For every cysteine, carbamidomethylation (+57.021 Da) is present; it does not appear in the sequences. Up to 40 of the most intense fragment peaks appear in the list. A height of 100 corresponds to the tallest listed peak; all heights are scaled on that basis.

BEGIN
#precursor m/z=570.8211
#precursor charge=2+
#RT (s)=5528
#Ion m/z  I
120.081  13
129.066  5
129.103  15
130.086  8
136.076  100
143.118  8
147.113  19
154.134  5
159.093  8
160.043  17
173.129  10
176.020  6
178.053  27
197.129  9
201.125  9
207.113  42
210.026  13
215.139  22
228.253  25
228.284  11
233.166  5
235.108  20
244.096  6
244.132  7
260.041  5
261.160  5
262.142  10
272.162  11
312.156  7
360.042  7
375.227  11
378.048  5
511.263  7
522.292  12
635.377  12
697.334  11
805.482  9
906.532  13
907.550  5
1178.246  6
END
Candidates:
1. YATGILFLDK [0.99]
Modifications: none | Calculated mass: 1139.6227 Da | Error: +4.4 ppm | Share of listed intensity explained: 57% | Bonds covered: 7 of 9 | Measured neutral mass: 1139.628 Da | Residues whose order the peaks leave open: Y1-A2, G4-I5
Ion assignments: 136.076 = imm(Y), 207.113 = a2+, 235.108 = b2+, 147.113 = y1+, 129.103 = y1-H2O+, 906.532 = y8+, 120.081 = imm(F), 522.292 = y4+, 635.377 = y5+, 272.162 = int(TGI), 375.227 = y3+, 262.142 = y2+, 805.482 = y7+, 130.086 = y1-NH3+, 244.132 = y2-H2O+, 261.160 = int(LF), 233.166 = int(LF-CO)

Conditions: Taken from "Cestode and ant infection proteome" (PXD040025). Source species: Temnothorax nylanderi. The study asks how the cestode Anomotaenia brevis changes its ant intermediate host Temnothorax nylanderi, which lives longer and changes behaviour and colour when infected. Haemolymph proteomes of infected ants and uninfected ants were compared to find parasite-secreted proteins and shifts in host proteins. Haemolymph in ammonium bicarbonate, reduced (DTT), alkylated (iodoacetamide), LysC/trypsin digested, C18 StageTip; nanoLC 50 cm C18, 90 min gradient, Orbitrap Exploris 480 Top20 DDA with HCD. Protease used: trypsin. These are HCD spectra.